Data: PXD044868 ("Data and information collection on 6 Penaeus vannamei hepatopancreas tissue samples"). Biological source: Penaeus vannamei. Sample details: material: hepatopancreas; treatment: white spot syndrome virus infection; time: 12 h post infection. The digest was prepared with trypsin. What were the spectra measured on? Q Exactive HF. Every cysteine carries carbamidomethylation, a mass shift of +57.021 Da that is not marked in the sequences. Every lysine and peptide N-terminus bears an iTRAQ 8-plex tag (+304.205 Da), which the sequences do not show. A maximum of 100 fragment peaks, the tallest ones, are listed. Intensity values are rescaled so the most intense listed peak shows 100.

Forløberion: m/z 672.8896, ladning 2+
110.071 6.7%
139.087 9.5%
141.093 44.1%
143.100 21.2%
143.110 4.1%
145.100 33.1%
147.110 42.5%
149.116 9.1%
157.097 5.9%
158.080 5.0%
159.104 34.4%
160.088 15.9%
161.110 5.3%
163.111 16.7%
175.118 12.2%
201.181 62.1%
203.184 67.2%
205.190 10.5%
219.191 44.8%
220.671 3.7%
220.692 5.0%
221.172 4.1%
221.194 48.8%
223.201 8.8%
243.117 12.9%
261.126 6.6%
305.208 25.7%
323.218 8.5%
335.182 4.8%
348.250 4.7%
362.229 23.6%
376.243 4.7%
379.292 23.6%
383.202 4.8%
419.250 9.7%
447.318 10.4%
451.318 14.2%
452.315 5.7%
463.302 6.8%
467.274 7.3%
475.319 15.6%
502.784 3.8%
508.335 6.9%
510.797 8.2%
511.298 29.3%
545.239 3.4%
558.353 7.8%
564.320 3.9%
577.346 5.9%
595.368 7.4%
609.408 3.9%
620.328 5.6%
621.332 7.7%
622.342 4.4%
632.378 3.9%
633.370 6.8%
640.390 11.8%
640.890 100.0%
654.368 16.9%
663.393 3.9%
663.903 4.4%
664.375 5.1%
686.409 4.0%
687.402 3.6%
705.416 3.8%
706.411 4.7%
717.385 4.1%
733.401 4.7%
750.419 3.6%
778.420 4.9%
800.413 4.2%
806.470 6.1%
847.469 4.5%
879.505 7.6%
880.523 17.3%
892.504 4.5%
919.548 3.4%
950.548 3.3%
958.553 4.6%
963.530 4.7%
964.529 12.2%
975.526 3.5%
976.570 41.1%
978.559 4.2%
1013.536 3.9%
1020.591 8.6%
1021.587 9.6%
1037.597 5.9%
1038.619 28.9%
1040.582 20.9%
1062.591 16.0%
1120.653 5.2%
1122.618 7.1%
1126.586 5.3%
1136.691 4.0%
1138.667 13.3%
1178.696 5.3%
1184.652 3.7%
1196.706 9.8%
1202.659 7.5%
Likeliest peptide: GLM(+15.99)QSGK
Assignment confidence: 90%
Formula: C43[13C]14H101N15[15N]2O17S
Theoretical neutral mass: 1343.7692 Da
Share of listed intensity explained: 19%
Backbone bonds with an ion: 6 of 6
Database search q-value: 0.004
Organism: Penaeus vannamei
Observed mass: 1343.765 Da
Ion assignments:
m/z 305.208: whole tag
m/z 362.229: b1
m/z 447.318: a2
m/z 451.318: y1
m/z 475.319: b2
m/z 508.335: y2
m/z 558.353: b3-CH4SO
m/z 577.346: y3-H2O
m/z 595.368: y3
m/z 622.342: b3
m/z 640.890: precursor-CH4SO(2+)
m/z 664.375: precursor-NH3(2+)
m/z 686.409: b4-CH4SO
m/z 705.416: y4-H2O
m/z 706.411: y4-NH3
m/z 750.419: b4
m/z 919.548: y6-CH4SO